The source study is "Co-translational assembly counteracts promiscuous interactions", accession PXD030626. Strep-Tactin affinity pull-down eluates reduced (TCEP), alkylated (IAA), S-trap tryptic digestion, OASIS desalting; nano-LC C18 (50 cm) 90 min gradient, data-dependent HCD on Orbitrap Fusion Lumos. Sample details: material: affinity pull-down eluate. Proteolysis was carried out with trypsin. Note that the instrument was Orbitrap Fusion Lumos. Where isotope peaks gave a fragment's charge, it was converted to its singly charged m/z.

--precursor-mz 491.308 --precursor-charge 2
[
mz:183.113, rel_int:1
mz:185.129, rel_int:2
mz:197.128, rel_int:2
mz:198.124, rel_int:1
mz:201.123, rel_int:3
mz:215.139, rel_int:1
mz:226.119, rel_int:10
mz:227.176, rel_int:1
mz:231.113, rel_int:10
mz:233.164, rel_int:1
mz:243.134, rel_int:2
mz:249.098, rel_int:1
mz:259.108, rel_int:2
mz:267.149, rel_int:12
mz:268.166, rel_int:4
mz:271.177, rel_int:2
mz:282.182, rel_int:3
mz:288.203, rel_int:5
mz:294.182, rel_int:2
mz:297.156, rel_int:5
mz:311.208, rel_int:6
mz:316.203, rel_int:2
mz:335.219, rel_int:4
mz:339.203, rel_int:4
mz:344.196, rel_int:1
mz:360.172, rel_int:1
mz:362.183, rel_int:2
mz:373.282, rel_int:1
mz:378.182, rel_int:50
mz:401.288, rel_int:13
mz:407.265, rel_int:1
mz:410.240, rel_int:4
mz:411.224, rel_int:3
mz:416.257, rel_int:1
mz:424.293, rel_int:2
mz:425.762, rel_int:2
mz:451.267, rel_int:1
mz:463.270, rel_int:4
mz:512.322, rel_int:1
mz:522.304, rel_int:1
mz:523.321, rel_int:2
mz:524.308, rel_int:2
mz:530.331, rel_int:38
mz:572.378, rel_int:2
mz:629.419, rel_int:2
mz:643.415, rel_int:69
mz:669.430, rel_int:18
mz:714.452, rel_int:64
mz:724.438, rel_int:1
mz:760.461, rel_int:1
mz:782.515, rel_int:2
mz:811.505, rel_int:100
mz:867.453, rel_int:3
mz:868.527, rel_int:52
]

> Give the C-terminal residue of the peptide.
R = arginine.

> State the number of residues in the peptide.
It contains 9 residues.

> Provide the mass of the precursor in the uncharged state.
From (m/z − 1.00728) × 2 we get 980.601 Da.

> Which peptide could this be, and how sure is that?
LGPALEILR
Conf.: 99%
Next best: n/a

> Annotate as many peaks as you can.
y2 +LR 288.203 | y3 +I 401.288 | y4 +E 530.331 | y5 +L 643.415 | y6 +A 714.452 | y7 +P 811.505 | y8 +G 868.527 | b3 +LGP 268.166 | b4 +A 339.203 | y2-NH3 271.177 | y4-H2O 512.322 | y8-H2O++ 425.762 | a4 311.208 | AL internal 185.129 | LE-CO internal 215.139 | GPA internal 226.119 | IL internal 227.176 | LE internal 243.134 | PAL internal 282.182 | PALE internal 411.224 | PALEI internal 524.308